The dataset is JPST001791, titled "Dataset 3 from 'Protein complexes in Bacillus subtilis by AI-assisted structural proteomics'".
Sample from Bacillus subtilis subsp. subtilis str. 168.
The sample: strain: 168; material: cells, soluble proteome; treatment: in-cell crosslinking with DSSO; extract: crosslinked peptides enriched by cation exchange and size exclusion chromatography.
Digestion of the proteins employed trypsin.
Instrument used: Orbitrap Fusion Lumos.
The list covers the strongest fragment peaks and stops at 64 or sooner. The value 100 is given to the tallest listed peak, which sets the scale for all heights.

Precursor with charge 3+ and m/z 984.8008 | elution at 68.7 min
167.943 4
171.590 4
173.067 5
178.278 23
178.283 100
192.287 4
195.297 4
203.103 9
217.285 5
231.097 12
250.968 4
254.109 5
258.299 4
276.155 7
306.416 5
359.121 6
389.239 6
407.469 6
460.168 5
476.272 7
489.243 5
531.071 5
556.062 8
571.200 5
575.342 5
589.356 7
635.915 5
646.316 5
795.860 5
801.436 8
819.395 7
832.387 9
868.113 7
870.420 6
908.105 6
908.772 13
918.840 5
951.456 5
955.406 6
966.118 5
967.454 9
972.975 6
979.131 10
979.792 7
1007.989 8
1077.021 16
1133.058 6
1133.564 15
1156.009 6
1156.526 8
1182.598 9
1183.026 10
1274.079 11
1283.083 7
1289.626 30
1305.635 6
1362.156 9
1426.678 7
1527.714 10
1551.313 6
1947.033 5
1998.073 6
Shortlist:
1. TENDEVIHAFIQEHPDFEPDLSLEK | confident, 99%
Mods: none
Elemental formula: C131H194N32O46
Error: -0.7 ppm
Cleavages seen: 13 of 24
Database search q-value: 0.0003
Source protein: Probable ribosomal RNA small subunit methyltransferase B (rsmB, P94464)
Location: 387-411
Species: Bacillus subtilis
Measured neutral mass: 2951.381 Da
Stretches of unproven order: T1-E2, N3-D4, I7-H8, A9-F10, I11-E13, P15-E18, P19-D20, E24-K25
Identified fragments: a2 at 203.103, b2 at 231.097, y2 at 276.155, int END at 359.121, y3 at 389.239, b4 at 460.168, y4 at 476.272, b5-H2O at 571.200, y5 at 589.356, y7 at 801.436, b14^2 at 832.387, y23^3 at 908.105, precursor-NH3^3 at 979.131, y17^2 at 1007.989, y19^2 at 1133.058, y19^2 iso1 at 1133.564, b10 at 1156.526, y20^2 at 1182.598, b22-NH3^2 at 1274.079, y11 at 1289.626, y12 at 1426.678